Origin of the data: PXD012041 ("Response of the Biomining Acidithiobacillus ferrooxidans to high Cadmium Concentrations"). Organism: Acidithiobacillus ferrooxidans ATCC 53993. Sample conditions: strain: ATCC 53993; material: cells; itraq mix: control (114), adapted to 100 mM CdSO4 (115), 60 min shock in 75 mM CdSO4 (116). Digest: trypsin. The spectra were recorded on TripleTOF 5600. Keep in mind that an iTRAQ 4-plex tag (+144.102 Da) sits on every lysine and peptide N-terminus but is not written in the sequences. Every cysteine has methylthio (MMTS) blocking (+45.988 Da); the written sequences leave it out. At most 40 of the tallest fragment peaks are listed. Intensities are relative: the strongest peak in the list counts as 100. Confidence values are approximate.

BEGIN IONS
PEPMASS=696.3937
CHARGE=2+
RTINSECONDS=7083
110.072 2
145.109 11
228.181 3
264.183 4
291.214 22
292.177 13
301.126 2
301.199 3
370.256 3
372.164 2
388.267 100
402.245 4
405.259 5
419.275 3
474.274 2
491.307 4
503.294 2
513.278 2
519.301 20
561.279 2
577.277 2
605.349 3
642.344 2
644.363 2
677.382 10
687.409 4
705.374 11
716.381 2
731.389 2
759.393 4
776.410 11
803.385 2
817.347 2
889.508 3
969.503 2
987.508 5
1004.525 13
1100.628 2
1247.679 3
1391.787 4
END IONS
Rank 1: FLNWAIDPK
Confidence: medium, 65%
Could also be: FLNWALDPK - very low, 30%
Neutral mass: 1390.773 Da
Assignments, taking the likeliest candidate: 388.267 y2, 291.214 y1, 519.301 b3, 1004.525 b7, 292.177 b1, 705.374 b4, 145.109 cleaved tag, 776.410 b5, 677.382 a4, 405.259 b2, 987.508 b7-17, 264.183 a1, 1391.787 parent, 759.393 b5-17, 491.307 a3, 687.409 y5, 370.256 y2-18, 889.508 b6, 503.294 y3, 301.126 int(NW), 372.164 int(NWA), 969.503 y7-18, 1100.628 y8